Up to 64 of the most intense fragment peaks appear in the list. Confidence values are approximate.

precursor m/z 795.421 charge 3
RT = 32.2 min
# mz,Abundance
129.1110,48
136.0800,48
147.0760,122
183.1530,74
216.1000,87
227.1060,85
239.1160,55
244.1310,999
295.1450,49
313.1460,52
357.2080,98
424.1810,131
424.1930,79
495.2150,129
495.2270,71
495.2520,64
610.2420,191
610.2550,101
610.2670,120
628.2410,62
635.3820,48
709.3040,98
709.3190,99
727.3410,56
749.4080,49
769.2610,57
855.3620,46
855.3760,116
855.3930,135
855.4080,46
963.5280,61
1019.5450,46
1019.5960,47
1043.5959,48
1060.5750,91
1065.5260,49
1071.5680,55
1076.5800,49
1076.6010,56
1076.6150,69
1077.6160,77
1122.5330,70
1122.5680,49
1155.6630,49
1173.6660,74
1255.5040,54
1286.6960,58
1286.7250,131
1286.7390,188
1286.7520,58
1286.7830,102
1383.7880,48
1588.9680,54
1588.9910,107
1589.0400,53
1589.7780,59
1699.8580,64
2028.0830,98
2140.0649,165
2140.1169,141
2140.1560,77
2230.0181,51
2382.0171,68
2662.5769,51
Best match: EPSQADVQPLGPSSLAVHTILPQ (prob. 90%)
PTMs: none; Chemical formula: C105H170N28O35; Calculated monoisotopic mass: 2383.2383 Da; Organism: Homo sapiens; Observed mass: 2383.241 Da
Assignments:
147.0760 → y1
227.1060 → b2
244.1310 → y2
357.2080 → y3
424.1810 → b4-H2O
495.2150 → b5-H2O
610.2420 → b6-H2O
709.3190 → b7-H2O
855.3760 → b8
963.5280 → y19-NH3 2+
1065.5260 → b10
1122.5330 → b11
2140.1560 → y21-H2O

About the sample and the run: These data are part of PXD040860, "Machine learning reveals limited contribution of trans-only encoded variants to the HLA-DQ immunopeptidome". This sample is of Homo sapiens origin. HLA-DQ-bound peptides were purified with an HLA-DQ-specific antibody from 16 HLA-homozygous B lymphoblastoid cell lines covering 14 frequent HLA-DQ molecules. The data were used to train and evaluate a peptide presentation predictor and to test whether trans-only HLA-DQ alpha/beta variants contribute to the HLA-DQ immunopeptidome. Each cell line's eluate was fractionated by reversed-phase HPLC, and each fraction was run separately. Sample conditions: run type: fraction series; strain: IHW09072; material: HLA-homozygous B lymphoblastoid cells; medium: RPMI with 15% fetal bovine serum and sodium pyruvate; extract: HLA-DQ-bound peptides (SPVL3 antibody affinity eluate); fraction: RP-HPLC fraction 23. No digest: the peptides were measured without adding a protease. The mass spectrometer used for acquisition was TripleTOF 5600.